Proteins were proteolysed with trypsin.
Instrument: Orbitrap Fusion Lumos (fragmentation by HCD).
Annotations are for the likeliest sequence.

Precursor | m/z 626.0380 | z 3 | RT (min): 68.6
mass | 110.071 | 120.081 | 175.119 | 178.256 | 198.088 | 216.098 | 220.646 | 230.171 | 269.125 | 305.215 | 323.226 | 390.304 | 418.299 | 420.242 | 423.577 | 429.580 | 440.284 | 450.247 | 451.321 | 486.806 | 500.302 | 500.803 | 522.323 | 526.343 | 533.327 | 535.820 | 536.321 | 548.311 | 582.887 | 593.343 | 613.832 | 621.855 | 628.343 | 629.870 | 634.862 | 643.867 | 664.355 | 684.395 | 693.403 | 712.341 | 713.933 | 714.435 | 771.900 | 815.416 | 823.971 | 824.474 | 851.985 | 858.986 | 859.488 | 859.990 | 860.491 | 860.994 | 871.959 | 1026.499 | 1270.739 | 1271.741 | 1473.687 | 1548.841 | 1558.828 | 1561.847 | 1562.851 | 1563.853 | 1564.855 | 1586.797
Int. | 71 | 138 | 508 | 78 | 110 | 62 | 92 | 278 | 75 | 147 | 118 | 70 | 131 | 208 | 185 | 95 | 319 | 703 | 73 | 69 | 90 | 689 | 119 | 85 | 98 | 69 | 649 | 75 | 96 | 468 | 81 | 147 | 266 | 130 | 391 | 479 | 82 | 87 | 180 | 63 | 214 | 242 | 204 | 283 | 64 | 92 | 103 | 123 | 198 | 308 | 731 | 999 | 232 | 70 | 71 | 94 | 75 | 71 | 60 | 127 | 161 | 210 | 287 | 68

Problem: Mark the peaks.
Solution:
- imm F, 120.081
- y1, 175.119
- whole tag, 305.215
- a1, 390.304
- b1, 418.299
- y3, 450.247
- b4++, 526.343
- b5++, 582.887
- y5, 712.341
- b7++, 713.933
- b7++ isotope, 714.435
- y8, 1026.499

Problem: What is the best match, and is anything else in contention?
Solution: [TMTpro]-LK[TMTpro]NSLFDFQR [0.99]

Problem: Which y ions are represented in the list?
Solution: y1, y3, y5 and y8.

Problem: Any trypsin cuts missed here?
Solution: 1, C-terminal to K2.